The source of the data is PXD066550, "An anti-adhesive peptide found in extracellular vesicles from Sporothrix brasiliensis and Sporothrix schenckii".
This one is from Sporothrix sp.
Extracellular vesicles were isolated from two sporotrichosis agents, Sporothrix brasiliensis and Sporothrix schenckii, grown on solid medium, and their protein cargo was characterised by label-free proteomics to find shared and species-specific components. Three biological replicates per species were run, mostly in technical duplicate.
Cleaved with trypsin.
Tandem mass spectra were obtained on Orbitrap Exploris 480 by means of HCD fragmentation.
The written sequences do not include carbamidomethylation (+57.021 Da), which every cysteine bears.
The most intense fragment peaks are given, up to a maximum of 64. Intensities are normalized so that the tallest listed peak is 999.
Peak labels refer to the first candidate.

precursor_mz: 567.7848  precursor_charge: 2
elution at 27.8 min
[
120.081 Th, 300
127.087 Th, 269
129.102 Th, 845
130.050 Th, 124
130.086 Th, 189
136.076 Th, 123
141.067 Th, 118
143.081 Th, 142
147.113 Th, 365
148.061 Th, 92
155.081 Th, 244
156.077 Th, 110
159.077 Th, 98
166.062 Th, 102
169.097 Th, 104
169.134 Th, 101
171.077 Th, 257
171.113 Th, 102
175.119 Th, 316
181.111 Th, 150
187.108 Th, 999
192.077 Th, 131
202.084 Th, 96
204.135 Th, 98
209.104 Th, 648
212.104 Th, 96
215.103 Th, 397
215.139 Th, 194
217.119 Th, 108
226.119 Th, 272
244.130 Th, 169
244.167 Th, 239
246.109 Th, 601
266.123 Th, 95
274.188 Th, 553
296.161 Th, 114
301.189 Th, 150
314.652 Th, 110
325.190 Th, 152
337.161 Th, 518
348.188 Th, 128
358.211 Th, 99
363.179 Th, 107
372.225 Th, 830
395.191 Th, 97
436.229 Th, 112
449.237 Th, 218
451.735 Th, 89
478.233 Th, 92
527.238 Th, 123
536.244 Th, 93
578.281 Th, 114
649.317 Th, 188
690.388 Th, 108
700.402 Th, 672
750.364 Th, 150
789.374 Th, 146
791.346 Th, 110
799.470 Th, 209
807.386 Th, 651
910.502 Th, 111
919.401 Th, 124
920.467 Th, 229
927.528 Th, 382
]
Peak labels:
y1-H2O: 129.102
y1-NH3: 130.086
y1: 147.113
a2: 187.108
int. GSG: 202.084
y2: 204.135
b2: 215.103
int. TGS: 246.109
y4: 348.188
y9-H2O(2+): 395.191
y5: 449.237
y10-H2O(2+): 451.735
y6: 578.281
y7: 649.317
y8: 750.364
y9-H2O: 789.374
y9: 807.386
y10: 920.467
Assignment: DVIGTAETGSGK
How sure: 0.99
Mods: none; Elemental formula: C46H79N13O20; Calculated mass: 1133.5564 Da; Mass error: -1.2 ppm; Share of listed intensity explained: 37%; Bonds covered: 9 of 11; Precursor neutral mass: 1133.555 Da